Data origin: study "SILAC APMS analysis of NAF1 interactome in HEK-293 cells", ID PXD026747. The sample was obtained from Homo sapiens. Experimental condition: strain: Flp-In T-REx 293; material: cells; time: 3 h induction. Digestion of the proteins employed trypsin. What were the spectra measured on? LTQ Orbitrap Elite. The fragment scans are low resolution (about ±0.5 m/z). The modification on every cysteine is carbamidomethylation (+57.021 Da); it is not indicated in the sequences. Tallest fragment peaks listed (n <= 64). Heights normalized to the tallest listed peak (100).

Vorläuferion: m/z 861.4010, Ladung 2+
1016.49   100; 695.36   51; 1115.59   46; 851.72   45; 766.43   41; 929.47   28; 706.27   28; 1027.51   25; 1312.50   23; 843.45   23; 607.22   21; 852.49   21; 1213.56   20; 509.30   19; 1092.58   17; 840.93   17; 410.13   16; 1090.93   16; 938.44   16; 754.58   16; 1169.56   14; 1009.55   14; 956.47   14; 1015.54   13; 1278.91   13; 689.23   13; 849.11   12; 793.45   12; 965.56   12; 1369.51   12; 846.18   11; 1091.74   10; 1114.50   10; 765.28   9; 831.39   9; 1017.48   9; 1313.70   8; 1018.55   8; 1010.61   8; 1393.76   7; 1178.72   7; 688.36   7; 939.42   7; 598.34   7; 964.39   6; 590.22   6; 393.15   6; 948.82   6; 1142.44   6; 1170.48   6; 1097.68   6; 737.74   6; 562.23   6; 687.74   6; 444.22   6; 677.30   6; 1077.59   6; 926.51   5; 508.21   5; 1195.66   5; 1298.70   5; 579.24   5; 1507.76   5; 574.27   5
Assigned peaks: y4-NH3 at 393.15 | y4 at 410.13 | b4 at 444.22 | y5 at 509.30 | a5 at 579.24 | b5-NH3 at 590.22 | b5 at 607.22 | y6-H2O at 677.30 | b6-NH3 at 689.23 | y6 at 695.36 | b6 at 706.27 | y13(2+) at 754.58 | y7 at 766.43 | b7 at 793.45 | y8 at 929.47 | b8-H2O at 938.44 | b8 at 956.47 | y9 at 1016.49 | y9+i at 1017.48 | b9 at 1027.51 | y10-H2O at 1097.68 | y10 at 1115.59 | b10-H2O at 1195.66 | b10 at 1213.56 | b11 at 1312.50 | b12 at 1369.51 | y12 at 1393.76 | y13 at 1507.76
Likeliest peptide: DVNDYVSYAWVGDSK[Label:2H(4)] (0.99)
Mods: a SILAC label on K15
Precursor mass error: -0.5 ppm
From protein: Inositol polyphosphate 5-phosphatase K (INPP5K, Q9BT40)
Protein positions: 372-386
Protein's organism: Homo sapiens
Order taken from the database: D1-V2, D13-K15